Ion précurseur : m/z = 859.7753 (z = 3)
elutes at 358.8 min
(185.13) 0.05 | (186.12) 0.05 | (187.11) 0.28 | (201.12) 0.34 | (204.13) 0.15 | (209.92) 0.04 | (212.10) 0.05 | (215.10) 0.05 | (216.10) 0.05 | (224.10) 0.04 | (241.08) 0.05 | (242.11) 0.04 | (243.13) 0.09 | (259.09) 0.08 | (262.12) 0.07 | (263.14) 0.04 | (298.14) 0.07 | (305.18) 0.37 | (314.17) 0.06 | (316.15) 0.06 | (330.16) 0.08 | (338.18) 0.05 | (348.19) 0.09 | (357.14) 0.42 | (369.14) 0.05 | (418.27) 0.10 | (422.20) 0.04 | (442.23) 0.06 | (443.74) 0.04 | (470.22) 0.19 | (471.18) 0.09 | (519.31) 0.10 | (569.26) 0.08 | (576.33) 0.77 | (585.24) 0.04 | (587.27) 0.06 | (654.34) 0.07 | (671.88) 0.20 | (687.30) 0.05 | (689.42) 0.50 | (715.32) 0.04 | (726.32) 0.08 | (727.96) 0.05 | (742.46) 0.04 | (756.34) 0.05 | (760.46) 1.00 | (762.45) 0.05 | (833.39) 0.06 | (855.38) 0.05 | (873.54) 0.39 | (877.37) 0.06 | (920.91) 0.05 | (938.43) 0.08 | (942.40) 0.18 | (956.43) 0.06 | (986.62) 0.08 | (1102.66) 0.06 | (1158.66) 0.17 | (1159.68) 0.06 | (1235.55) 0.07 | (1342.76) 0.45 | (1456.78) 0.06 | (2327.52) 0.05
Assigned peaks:
204.13  y2
305.18  y3
418.27  y4
519.31  y5
576.33  y6
689.42  y7
760.46  y8
873.54  y9
986.62  y10
1158.66  y12
1342.76  y14
671.88  y14(2+)
1456.78  y15
201.12  b2
330.16  b3
587.27  b6
715.32  b7
1235.55  b12
186.12  y2-H2O
187.11  y2-NH3
569.26  b6-H2O
855.38  b9-H2O
956.43  b10-H2O
185.13  int IA
212.10  int NP
216.10  int QS
224.10  int PSG-H2O
241.08  int EE-H2O
242.11  int PSG
243.13  int IE
259.09  int EE
262.12  int FN
357.14  int PSGD
470.22  int PSGDL
Sequence: SIEEGAQSATFNPSGDLIAIGTITGK
ID confidence: near certain, 99%
Modified residues: none
Chemical formula: C111H181N29O41
Calculated monoisotopic mass: 2576.2970 Da
Mass error: +2.8 ppm
Matched intensity: 79%
Bond coverage: 16 of 25
From protein: Uncharacterized protein (TRIADDRAFT_63428, B3SAR2)
Residues: 498-523
Order taken from the database: S1-I2, E4-A6, S8-F11, P13-S14, G15-D16, G25-K26

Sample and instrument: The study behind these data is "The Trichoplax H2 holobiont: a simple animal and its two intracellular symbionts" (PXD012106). Material from Trichoplax sp. H2 was analysed. Digest: trypsin. MS/MS on Q Exactive, fragmentation by HCD.